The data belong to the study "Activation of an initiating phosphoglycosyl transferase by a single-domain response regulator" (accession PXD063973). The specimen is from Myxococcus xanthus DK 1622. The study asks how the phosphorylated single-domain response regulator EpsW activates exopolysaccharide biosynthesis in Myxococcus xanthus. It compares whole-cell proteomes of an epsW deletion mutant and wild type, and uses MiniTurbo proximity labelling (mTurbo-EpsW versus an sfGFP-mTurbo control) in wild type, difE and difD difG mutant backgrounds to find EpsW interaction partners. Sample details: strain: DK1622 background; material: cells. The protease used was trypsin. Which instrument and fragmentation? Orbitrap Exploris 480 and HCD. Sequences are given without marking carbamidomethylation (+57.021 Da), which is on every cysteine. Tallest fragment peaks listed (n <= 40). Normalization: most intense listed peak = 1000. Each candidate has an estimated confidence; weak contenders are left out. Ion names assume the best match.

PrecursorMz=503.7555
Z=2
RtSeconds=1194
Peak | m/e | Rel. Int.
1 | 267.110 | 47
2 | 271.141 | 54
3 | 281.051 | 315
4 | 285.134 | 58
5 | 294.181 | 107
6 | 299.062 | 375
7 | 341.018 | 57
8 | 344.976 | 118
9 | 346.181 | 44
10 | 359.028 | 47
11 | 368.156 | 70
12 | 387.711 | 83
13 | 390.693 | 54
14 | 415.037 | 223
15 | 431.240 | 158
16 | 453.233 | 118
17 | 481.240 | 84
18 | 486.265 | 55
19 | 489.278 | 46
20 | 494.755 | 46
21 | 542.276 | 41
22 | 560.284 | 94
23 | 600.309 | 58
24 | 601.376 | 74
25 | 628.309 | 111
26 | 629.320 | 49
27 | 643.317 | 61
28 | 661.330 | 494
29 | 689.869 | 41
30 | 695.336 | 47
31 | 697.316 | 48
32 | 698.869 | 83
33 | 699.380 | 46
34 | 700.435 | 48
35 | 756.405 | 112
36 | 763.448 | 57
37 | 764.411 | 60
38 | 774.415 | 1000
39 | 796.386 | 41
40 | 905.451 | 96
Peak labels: {"267.11": "internal EH", "285.13": "internal HF", "294.18": "y2", "346.18": "b3", "368.16": "internal TEH", "387.71": "y6²⁺", "431.24": "y3", "453.23": "y7²⁺", "481.24": "internal LTEH", "494.76": "p-H2O²⁺", "542.28": "y4-H2O", "560.28": "y4", "643.32": "y5-H2O", "661.33": "y5", "756.41": "y6-H2O", "774.42": "y6", "905.45": "y7"}
Proposed peptide: TMLTEHFK (0.99)
Modifications: none; Elemental formula: C45H71N11O13S; Monoisotopic mass: 1005.4954 Da; Precursor mass error: +1.1 ppm; Cleavages seen: 6 of 7; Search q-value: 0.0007; Protein's organism: Myxococcus xanthus; Observed mass: 1005.496 Da